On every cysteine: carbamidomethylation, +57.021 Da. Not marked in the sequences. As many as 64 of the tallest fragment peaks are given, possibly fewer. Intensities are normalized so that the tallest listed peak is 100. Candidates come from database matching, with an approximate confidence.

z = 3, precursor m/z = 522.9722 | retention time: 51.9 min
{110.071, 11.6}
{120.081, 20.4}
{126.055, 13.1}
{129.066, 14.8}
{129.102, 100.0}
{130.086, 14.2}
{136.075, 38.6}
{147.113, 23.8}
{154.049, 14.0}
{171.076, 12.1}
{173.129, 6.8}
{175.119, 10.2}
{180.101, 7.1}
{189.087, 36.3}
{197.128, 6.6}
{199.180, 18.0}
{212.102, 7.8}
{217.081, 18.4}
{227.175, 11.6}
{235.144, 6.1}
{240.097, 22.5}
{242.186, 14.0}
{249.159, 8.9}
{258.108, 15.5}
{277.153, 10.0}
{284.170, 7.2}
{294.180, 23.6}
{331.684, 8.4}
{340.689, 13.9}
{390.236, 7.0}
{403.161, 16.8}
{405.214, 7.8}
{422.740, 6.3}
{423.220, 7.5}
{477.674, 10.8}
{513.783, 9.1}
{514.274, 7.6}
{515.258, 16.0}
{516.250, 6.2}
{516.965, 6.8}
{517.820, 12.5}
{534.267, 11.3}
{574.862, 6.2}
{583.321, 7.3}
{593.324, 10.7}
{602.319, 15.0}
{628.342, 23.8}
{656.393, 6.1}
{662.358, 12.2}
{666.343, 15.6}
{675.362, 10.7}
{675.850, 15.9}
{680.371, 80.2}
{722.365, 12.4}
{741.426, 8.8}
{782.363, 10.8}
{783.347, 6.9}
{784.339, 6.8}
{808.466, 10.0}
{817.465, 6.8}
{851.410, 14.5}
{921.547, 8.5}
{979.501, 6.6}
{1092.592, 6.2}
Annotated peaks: immonium H 110.071, y(1)-H2O 129.102, y(1)-NH3 130.086, immonium Y 136.075, y(1) 147.113, b(2)-NH3 240.097, y(2) 284.170, y(6)-H2O^2 331.684, y(6)^2 340.689, int YII 390.236, b(3)-NH3 403.161, int QYI 405.214, b(4)-H2O 515.258, parent-H2O^3 516.965, y(9)^2 517.820, int PGEIH 534.267, y(5) 583.321, b(5)-H2O 628.342, y(6)-H2O 662.358, y(6) 680.371, b(6)-H2O 741.426, y(7) 808.466, y(8) 921.547
Leading candidate: QQYIILKPGEIHK
Match probability: 99%
PTMs: none | Calculated mass: 1565.8930 Da | Precursor mass error: +1.2 ppm | Share of listed intensity explained: 50% | Bonds covered: 7 of 12

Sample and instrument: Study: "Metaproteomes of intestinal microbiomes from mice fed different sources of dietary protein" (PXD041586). Conditions of this sample: strain: C57BL/6J; material: feces; treatment: 20% casein protein diet. Proteolysis: trypsin. Spectra were recorded on Q Exactive HF using HCD fragmentation.